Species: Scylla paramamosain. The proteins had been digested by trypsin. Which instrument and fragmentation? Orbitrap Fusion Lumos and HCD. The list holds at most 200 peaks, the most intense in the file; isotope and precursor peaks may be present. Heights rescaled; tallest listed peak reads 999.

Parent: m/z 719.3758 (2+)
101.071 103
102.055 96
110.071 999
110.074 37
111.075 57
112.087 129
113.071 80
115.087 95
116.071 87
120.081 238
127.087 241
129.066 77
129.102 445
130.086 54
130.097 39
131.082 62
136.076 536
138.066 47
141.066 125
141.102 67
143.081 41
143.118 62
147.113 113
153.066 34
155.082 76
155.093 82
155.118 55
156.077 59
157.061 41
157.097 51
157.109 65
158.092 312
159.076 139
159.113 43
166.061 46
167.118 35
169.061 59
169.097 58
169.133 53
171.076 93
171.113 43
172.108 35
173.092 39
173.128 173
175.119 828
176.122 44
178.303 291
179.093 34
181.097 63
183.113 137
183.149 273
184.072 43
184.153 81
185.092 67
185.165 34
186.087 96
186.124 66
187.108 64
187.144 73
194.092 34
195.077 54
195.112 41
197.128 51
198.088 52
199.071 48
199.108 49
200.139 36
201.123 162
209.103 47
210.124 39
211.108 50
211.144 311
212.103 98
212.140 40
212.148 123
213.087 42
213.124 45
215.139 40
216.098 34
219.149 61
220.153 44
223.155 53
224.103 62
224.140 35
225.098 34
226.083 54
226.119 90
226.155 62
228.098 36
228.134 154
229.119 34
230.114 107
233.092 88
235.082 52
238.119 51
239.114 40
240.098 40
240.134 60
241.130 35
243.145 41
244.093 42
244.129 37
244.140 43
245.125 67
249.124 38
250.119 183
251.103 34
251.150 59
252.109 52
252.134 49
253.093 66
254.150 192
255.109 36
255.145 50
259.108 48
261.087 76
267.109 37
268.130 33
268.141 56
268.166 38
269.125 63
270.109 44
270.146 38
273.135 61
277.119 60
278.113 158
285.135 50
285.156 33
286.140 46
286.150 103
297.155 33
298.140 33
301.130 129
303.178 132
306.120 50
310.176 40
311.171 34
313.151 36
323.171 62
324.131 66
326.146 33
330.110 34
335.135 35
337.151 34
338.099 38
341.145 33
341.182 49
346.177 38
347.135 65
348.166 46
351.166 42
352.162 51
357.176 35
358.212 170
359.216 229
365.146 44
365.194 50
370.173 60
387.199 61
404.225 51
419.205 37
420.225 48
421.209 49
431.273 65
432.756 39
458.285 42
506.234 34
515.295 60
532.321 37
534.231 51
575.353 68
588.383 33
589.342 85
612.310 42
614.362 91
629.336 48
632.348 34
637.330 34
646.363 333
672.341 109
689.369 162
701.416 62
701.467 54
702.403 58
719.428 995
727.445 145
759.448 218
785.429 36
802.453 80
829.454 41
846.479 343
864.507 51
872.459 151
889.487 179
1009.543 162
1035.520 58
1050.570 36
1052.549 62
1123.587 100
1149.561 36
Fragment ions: -
Peptide: unassigned